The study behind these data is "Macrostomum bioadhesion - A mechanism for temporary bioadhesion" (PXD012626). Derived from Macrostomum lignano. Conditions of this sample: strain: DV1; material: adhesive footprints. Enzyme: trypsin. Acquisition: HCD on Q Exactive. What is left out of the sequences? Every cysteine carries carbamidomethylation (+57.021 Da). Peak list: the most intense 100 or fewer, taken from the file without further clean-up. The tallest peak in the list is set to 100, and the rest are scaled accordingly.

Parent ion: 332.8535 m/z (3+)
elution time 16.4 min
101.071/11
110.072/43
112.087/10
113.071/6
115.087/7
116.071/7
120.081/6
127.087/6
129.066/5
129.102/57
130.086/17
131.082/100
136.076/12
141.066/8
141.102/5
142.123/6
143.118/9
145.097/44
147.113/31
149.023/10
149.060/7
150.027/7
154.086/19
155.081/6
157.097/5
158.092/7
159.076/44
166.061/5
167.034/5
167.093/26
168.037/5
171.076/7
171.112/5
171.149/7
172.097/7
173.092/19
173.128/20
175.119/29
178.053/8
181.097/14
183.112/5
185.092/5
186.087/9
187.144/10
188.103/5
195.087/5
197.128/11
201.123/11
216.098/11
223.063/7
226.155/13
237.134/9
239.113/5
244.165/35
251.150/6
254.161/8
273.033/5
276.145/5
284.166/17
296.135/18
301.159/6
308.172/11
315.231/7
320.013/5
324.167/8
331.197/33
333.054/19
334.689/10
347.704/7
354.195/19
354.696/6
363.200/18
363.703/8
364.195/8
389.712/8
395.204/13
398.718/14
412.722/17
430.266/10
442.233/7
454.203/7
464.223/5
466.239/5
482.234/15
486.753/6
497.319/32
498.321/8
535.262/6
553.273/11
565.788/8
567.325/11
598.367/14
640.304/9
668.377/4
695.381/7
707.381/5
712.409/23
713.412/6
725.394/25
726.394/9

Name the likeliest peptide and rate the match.
ISAGTHVSPK - 0.99

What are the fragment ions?
110.072 immonium H, 129.102 y1-H2O, 130.086 y1-NH3, 147.113 y1, 157.097 y3-H2O++, 173.128 a2, 183.112 b2-H2O, 201.123 b2, 216.098 int. SAG, 226.155 y2-H2O, 244.165 y2, 284.166 y5++, 296.135 int. GTH, 324.167 int. HVS, 331.197 y3, 334.689 y6++, 354.195 y7-H2O++, 354.696 y7-H2O++ iso1, 363.200 y7++, 363.703 y7++ iso1, 389.712 y8-H2O++, 395.204 int. GTHV, 398.718 y8++, 430.266 y4, 442.233 y9++, 567.325 y5, 668.377 y6, 707.381 y7-H2O, 725.394 y7, 726.394 y7 iso1

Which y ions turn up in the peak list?
y1, y2, y3, y4, y5, y6, y7, y8 and y9.